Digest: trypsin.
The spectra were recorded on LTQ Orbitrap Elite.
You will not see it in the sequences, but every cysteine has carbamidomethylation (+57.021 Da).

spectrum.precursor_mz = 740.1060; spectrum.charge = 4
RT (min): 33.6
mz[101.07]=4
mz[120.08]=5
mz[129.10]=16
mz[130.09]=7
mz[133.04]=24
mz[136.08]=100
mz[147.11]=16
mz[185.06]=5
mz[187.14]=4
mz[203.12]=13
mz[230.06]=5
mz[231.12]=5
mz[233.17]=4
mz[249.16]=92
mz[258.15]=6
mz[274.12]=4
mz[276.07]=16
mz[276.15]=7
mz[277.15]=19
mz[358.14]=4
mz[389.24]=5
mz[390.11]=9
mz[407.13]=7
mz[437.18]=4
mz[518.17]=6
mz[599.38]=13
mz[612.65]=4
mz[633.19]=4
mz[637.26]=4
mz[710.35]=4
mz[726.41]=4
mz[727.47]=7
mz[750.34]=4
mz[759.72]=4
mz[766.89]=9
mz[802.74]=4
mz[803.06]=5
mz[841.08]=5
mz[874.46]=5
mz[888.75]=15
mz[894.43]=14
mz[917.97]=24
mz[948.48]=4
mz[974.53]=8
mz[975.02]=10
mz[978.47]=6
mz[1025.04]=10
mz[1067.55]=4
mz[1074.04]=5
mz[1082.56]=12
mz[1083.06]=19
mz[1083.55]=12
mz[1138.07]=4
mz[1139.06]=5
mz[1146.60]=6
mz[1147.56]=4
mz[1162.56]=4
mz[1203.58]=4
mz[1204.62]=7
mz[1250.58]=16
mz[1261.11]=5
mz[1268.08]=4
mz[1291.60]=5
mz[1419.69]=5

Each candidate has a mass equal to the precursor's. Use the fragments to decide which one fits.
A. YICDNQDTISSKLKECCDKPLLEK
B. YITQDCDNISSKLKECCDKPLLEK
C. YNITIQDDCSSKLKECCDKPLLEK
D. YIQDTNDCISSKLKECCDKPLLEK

YICDNQDTISSKLKECCDKPLLEK, listed as A.

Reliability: near certain, 99%
Fragment matches:
136.08  imm(Y)
249.16  a(2)+
917.97  y(15)++
133.04  imm(C(cam))
1083.06  y(18)++ iso1
277.15  b(2)+
129.10  y(1)-H2O+
276.07  internal-CD
147.11  y(1)+
894.43  y(22)+++
599.38  y(5)+
1082.56  y(18)++
1025.04  y(17)++
390.11  internal-CDN
766.89  y(12)++
974.53  y(16)++
727.47  y(6)+
130.09  y(1)-NH3+
276.15  y(2)+
518.17  internal-CDNQ
258.15  y(2)-H2O+
1261.11  y(21)++
874.46  y(14)++
1291.60  y(10)+
1419.69  y(11)+
1074.04  y(18)-NH3++
389.24  y(3)+
841.08  y(21)+++
710.35  y(11)++
1162.56  y(9)+
802.74  y(20)+++
101.07  imm(Q)
1138.07  y(19)-NH3++
274.12  internal-IC
358.14  internal-DNQ
437.18  b(3)+